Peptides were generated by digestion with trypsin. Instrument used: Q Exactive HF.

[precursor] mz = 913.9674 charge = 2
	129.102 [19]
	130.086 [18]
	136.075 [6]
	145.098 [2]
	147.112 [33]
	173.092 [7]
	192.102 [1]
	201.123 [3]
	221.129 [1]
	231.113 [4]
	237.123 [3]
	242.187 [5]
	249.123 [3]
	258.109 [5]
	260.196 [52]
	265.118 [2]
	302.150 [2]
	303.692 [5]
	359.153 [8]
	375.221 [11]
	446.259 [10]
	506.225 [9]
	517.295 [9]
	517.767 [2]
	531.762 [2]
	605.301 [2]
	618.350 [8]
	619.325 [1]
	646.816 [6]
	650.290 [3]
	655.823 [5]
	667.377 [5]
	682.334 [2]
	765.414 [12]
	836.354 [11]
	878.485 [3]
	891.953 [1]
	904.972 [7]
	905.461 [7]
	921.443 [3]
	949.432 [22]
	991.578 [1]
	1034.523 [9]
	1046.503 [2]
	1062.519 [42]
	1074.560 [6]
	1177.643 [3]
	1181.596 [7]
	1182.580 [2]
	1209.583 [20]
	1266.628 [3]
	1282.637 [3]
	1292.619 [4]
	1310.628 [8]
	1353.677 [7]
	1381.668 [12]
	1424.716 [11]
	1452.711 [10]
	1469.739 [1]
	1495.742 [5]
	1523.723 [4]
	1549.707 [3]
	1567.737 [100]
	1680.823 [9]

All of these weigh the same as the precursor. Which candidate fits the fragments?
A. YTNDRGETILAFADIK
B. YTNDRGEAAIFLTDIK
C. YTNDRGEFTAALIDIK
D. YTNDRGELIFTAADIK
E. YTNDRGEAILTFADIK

D, which is YTNDRGELIFTAADIK. b and y ions matched: 14 for A, 12 for B, 12 for C, 25 for D and 14 for E.

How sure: secure, 99%
Peak labels: 129.102 y(1)-H2O, 130.086 y(1)-NH3, 136.075 Imm-Y, 145.098 internal TA-CO, 147.112 y(1), 173.092 internal TA, 221.129 internal FT-CO, 231.113 internal FT-H2O, 237.123 a(2), 242.187 y(2)-H2O, 249.123 internal FT, 258.109 internal AAD, 260.196 y(2), 265.118 b(2), 359.153 internal TAAD, 375.221 y(3), 446.259 y(4), 517.295 y(5), 531.762 b(9)++, 605.301 b(10)++, 618.350 y(6), 646.816 b(11)-H2O++, 650.290 b(5), 655.823 b(11)++, 667.377 y(12)++, 682.334 b(12)-H2O++, 765.414 y(7), 836.354 b(7), 878.485 y(8), 904.972 p-H2O++, 905.461 p-NH3++, 921.443 a(8), 949.432 b(8), 991.578 y(9), 1034.523 a(9), 1062.519 b(9), 1177.643 y(11), 1181.596 a(10), 1209.583 b(10), 1282.637 a(11), 1292.619 b(11)-H2O, 1310.628 b(11), 1353.677 a(12), 1381.668 b(12), 1424.716 a(13), 1452.711 b(13), 1549.707 b(14)-H2O, 1567.737 b(14), 1680.823 b(15)